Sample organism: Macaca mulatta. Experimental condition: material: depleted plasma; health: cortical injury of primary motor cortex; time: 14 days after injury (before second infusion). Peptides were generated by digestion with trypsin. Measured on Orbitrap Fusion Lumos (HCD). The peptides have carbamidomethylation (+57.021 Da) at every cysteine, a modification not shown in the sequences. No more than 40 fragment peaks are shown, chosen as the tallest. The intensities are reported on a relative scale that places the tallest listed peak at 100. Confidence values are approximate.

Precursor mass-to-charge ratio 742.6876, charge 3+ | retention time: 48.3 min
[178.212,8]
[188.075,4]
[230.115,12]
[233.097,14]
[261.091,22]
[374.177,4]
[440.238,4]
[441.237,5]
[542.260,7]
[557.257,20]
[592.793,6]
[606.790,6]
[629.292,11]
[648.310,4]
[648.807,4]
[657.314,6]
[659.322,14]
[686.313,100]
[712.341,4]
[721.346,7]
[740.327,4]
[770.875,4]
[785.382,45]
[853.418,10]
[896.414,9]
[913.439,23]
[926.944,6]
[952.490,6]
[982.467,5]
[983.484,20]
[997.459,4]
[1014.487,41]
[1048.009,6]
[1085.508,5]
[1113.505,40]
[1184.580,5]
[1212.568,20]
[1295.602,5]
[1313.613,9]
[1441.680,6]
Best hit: unassigned